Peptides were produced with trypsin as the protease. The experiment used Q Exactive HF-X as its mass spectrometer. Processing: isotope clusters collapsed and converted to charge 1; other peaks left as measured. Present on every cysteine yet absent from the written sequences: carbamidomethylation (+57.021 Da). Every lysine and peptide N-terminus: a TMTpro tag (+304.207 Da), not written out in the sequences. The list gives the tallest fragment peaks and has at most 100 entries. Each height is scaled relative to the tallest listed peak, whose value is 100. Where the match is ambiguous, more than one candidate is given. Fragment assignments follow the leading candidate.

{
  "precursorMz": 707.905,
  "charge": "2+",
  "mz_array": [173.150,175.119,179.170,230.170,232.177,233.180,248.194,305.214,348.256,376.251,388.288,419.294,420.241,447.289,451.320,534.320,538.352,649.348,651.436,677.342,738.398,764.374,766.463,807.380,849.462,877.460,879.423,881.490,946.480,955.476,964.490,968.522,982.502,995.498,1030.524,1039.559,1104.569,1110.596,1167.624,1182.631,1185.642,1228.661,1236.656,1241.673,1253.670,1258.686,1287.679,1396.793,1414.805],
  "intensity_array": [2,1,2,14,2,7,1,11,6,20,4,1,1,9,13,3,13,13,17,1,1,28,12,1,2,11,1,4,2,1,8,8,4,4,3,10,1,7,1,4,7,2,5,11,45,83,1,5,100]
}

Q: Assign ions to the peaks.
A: y1 +K (451.320) | y2 +S (538.352) | y3 +L (651.436) | y4 +D (766.463) | y5 +D (881.490) | y6 +S (968.522) | y7 +A (1039.559) | b1 +A (376.251) | b2 +A (447.289) | b3 +S (534.320) | b4 +D (649.348) | b5 +D (764.374) | b6 +L (877.460) | b7 +S (964.490) | b7-H2O (946.480) | a1 (348.256) | a2 (419.294) | a6 (849.462) | parent (1414.805) | tag ion (305.214)

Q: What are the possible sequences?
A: AASDDLSK [firm]

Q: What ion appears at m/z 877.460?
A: m/z 877.460 is due to b6, that is, the first 6 residues (AASDDL), charge 1+.

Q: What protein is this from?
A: Vinculin (VCL, A0A9F2N7E9), residues 785 to 792.